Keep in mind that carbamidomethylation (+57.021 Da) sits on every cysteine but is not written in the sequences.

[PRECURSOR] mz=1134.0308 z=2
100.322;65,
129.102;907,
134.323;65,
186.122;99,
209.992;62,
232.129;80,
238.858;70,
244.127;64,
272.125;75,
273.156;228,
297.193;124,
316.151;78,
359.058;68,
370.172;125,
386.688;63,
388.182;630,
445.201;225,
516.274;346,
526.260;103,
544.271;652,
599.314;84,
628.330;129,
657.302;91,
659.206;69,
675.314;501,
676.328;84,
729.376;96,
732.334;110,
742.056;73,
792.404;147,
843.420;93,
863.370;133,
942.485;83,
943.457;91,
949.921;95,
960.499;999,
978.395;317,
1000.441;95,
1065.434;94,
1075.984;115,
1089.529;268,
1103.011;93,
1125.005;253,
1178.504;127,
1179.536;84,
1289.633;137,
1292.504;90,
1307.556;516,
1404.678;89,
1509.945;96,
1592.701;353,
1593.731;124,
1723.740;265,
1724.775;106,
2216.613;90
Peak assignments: y2 at 232.129; y7 at 792.404; y9 at 960.499; y10 at 1089.529; y12 at 1289.633; y13 at 1404.678; b3 at 273.156; b4 at 388.182; b5 at 445.201; b6 at 544.271; b7 at 675.314; b8 at 732.334; b9 at 863.370; b10 at 978.395; b11 at 1065.434; b12 at 1178.504; b13 at 1307.556; y3-17 at 316.151; y9-18 at 942.485; y9-17 at 943.457; b4-18 at 370.172; b6-18 at 526.260; b7-18 at 657.302; a6 at 516.274; parent-18^2 at 1125.005; int GK at 186.122; int KD at 244.127; int DGV at 272.125; int PAK at 297.193; int PAKETT at 628.330
Proposed peptide: SGKDGVMGMN[+0.9840]SIEPAKETTTNV
Certainty: firm
Other contenders: none
PTMs: deamidation on N10 | Formula: C92H155N25O37S2 | Monoisotopic mass: 2266.0457 Da | Bonds covered: 13 of 21 | Protein: Solute carrier family 2, facilitated glucose transporter member 14 (SLC2A14, Q8TDB8) | Protein's organism: Homo sapiens | Measured neutral mass: 2266.047 Da | Order not fixed by the main ion series: S1-K3, P14-A15, K16-T20, N21-V22

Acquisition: Sample species: Homo sapiens. Recorded for this sample: material: ejaculated spermatozoa. The fragmentation method was HCD.